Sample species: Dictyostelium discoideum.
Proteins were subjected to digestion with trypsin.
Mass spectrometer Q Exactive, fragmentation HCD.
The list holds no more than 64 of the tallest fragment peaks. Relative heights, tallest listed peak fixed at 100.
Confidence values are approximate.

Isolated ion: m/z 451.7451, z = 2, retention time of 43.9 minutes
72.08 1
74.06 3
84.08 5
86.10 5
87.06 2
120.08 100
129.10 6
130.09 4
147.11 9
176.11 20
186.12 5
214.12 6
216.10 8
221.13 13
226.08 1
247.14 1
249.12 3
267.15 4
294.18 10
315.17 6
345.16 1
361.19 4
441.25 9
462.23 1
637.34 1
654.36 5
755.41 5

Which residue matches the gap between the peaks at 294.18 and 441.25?
Subtraction gives 147.07, which matches the residue mass of phenylalanine (F) (147.07).

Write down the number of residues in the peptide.
A total of 7 residues.

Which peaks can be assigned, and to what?
y1 at 147.11, y2 at 294.18, y3 at 441.25, y5 at 654.36, y6 at 755.41, b2 at 249.12, b4 at 462.23, y1-H2O at 129.10, y1-NH3 at 130.09, y5-NH3 at 637.34, b3-H2O at 345.16, a2 at 221.13, int. NV-CO at 186.12, int. NV at 214.12, int. TN at 216.10, int. VF at 247.14, int. TNV at 315.17, int. NVF at 361.19, imm(V) at 72.08, imm(T) at 74.06, imm(K-NH3) at 84.08, imm(N) at 87.06, imm(F) at 120.08

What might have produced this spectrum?
FTNVFFK 99%